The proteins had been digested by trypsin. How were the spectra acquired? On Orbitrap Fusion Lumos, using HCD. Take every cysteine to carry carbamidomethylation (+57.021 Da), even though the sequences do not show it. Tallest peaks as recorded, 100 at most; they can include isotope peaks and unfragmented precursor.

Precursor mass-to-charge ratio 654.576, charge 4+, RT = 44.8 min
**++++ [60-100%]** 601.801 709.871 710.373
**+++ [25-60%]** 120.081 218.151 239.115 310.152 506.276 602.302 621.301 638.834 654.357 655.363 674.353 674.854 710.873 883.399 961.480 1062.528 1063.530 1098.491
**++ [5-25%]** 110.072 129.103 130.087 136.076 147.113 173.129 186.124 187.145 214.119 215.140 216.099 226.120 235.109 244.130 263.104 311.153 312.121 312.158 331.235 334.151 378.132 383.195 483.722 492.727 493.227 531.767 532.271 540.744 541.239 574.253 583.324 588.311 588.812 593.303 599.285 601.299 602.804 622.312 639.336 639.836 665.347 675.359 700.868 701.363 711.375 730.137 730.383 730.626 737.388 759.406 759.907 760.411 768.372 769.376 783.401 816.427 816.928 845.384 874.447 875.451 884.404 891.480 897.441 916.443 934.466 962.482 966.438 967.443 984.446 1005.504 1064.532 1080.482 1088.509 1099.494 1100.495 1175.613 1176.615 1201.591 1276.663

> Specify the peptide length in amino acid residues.
The peptide has 25 residues.

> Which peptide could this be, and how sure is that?
THAPVDFDTNVAATITSHDAGYIAK (99%)

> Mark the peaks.
147.11: y1 +K
218.15: y2 +A
331.24: y3 +I
737.39: y7
874.45: y8 +H
961.48: y9 +S
1062.53: y10 +T
531.77: y10++
1175.61: y11 +I
588.31: y11++
1276.66: y12 +T
638.83: y12++
674.35: y13++ +A
709.87: y14++ +A
759.41: y15++ +V
816.43: y16++ +N
239.12: b2 +TH
310.15: b3 +A
506.28: b5 +PV
621.30: b6 +D
768.37: b7 +F
883.40: b8 +D
984.45: b9 +T
492.73: b9++
1098.49: b10 +N
599.29: b11++ +V
129.10: y1-H2O
130.09: y1-NH3
665.35: y13-H2O++
700.87: y14-H2O++
966.44: b9-H2O
483.72: b9-H2O++
1080.48: b10-H2O
540.74: b10-H2O++
541.24: b10-NH3++
186.12: internal NV-CO
187.15: internal TI-CO
214.12: internal NV
215.14: internal TI
216.10: internal TN
226.12: internal AAT-H2O
235.11: internal DF-CO
244.13: internal AAT
263.10: internal DF
312.16: internal PVD
378.13: internal DFD
383.20: internal APVD
574.25: internal PVDFD
110.07: immonium H
120.08: immonium F
136.08: immonium Y
311.15: b3 isotope
493.23: b9++ isotope
532.27: y10++ isotope
588.81: y11++ isotope
639.34: y12++ isotope
639.84: y12++ 2nd isotope
674.85: y13++ isotope
675.36: y13++ 2nd isotope
710.37: y14++ isotope
710.87: y14++ 2nd isotope
711.38: y14++ 3rd isotope
759.91: y15++ isotope
760.41: y15++ 2nd isotope
769.38: b7 isotope
816.93: y16++ isotope
875.45: y8 isotope
884.40: b8 isotope
962.48: y9 isotope
967.44: b9-H2O isotope
1063.53: y10 isotope
1064.53: y10 2nd isotope
1099.49: b10 isotope
1100.50: b10 2nd isotope
1176.62: y11 isotope

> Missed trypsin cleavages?
None present.

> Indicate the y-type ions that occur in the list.
y1, y2, y3, y7, y8, y9, y10, y11, y12, y13, y14, y15 and y16.